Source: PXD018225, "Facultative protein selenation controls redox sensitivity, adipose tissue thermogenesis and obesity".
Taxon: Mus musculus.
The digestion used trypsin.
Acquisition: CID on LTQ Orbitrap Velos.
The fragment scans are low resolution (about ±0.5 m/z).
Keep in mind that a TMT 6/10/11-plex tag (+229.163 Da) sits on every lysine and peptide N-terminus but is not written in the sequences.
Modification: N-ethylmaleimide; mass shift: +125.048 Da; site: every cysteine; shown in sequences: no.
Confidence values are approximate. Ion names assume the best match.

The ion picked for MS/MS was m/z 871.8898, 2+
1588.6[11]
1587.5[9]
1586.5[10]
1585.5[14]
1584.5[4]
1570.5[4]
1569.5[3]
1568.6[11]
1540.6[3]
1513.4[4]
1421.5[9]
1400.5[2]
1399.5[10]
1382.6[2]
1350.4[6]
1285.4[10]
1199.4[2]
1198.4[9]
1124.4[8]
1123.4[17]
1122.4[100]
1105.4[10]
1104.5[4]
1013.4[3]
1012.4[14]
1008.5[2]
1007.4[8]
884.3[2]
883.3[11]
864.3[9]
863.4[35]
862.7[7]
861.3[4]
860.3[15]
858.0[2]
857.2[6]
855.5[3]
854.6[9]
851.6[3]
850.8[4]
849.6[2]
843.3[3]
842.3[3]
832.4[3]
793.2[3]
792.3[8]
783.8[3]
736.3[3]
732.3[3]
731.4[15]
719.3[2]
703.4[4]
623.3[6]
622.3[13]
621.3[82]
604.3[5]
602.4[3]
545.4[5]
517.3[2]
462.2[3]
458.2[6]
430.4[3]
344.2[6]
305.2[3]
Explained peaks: 621.3 [y4], 736.3 [y5], 883.3 [y6], 1012.4 [y7], 1198.4 [y9], 1285.4 [y10], 1399.5 [y11], 344.2 [b1], 458.2 [b2], 545.4 [b3], 602.4 [b4], 731.4 [b5], 860.3 [b6], 1007.4 [b7], 1122.4 [b8], 1350.4 [b9], 1421.5 [b10], 1568.6 [b11], 604.3 [y4-NH3], 719.3 [y5-NH3], 1382.6 [y11-NH3], 842.3 [b6-H2O], 843.3 [b6-NH3], 1104.5 [b8-H2O], 1105.4 [b8-NH3], 517.3 [a3], 703.4 [a5], 832.4 [a6], 1540.6 [a11], 863.4 [prec-H2O++], 622.3 [y4 13C], 732.3 [b5 13C], 861.3 [b6 13C], 884.3 [y6 13C], 1008.5 [b7 13C], 1013.4 [y7 13C], 1199.4 [y9 13C], 1400.5 [y11 13C], 1569.5 [b11 13C]
Call: NNSGEEFDCAFR
Probability correct: 99%
Calculated mass: 1741.7569 Da
Explained intensity: 74%
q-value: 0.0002
From protein: RNA cytosine C(5)-methyltransferase NSUN2 (Nsun2, Q1HFZ0)
Location: 590-601
Observed mass: 1741.765 Da